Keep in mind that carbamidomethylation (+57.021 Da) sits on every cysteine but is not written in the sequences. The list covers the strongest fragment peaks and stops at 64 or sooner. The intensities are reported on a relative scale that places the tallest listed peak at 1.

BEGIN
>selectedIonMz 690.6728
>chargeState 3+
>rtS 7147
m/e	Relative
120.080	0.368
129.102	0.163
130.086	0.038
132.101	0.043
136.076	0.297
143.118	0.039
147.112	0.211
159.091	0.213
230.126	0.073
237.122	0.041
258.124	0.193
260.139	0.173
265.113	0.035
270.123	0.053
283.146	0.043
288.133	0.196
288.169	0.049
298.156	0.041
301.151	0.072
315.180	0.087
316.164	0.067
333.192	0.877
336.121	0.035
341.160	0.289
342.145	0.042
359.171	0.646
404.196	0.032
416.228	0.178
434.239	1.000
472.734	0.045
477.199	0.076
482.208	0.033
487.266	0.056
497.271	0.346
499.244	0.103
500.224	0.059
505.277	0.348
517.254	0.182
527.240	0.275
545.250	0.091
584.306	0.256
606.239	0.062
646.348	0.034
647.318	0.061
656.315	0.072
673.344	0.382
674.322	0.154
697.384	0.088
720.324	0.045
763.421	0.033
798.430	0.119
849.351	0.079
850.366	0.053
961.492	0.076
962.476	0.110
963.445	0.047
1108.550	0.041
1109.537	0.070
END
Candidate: DKPTYDEIFYTLSPVN[-17.0265]GK [0.70]; or something else [0.30]
Peak annotations: 120.080 [immonium F]; 129.102 [y1-18]; 130.086 [y1-17]; 136.076 [immonium Y]; 147.112 [y1]; 301.151 [y3]; 472.734 [y9-17^2]; 477.199 [int. PTYD]; 497.271 [y5]; 584.306 [y6]; 606.239 [int. PTYDE]; 697.384 [y7]; 720.324 [b6]; 798.430 [y8]; 849.351 [b7]; 961.492 [y9]; 1108.550 [y10]

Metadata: Organism of origin: Homo sapiens. The proteins were cleaved with trypsin. For these measurements the instrument was LTQ Orbitrap Elite and fragmentation was done by HCD.